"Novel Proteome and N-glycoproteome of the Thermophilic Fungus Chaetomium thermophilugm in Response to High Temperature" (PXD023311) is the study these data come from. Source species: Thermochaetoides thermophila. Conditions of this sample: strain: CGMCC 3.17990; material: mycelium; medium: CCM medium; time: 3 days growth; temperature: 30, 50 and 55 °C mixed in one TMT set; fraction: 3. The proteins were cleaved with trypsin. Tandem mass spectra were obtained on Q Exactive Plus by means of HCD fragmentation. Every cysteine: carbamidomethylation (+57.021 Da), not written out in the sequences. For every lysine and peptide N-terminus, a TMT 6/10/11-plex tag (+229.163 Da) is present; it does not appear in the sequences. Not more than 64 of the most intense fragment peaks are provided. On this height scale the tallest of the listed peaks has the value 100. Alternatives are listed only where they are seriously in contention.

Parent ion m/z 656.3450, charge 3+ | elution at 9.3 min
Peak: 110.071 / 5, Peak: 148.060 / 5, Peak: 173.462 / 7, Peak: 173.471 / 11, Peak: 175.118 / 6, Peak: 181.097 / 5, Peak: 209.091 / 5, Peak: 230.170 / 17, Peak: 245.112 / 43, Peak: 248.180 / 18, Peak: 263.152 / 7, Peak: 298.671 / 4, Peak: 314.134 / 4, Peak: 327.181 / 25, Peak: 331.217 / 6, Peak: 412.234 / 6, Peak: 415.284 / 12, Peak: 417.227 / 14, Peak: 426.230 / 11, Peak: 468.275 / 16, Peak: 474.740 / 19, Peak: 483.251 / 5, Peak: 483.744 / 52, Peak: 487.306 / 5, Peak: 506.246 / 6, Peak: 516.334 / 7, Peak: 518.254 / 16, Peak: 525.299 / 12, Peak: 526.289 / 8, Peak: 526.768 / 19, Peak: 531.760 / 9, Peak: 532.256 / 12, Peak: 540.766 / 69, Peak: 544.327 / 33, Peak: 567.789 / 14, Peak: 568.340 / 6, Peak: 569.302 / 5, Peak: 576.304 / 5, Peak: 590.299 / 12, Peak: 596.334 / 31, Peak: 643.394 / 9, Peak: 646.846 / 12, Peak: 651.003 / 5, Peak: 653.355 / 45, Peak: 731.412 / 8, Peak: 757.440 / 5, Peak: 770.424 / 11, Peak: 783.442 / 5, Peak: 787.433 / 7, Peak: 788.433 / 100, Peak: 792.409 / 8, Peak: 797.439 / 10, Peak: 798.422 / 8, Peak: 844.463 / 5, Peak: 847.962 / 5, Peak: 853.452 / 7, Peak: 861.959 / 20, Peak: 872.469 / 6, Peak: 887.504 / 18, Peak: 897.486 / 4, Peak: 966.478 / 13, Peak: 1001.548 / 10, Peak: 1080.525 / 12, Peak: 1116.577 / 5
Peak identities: {"y1": 148.060, "y2": 245.112, "y4": 731.412, "y5": 788.433, "y6": 887.504, "y7": 1001.548, "y8": 1116.577, "b1": 331.217, "b2": 468.275, "b3": 525.299, "b3++": 263.152, "b4": 596.334, "b4++": 298.671, "b5": 653.355, "b5++": 327.181, "b7++": 426.230, "b8": 966.478, "b8++": 483.744, "b9": 1080.525, "b9++": 540.766, "b10++": 590.299, "b12++": 797.439, "b13++": 861.959, "y5-H2O": 770.424, "b7-H2O++": 417.227, "b8-H2O++": 474.740, "b9-H2O++": 531.760, "b9-NH3++": 532.256, "b13-NH3++": 853.452, "a4": 568.340, "int PTD": 314.134, "int GK": 415.284, "int KE": 487.306, "int GKE": 544.327, "int VGKE": 643.394, "H immonium": 110.071, "intact tag": 230.170}
Hits:
1) THGAGPTDNVGKEPE: 99%
Modifications: only the fixed ones | Precursor mass error: -1.5 ppm | Matched intensity: 77% | Bond coverage: 13 of 14 | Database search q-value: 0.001 | Specificity: one end was not made by the enzyme | Order not fixed by the main ion series: P6-T7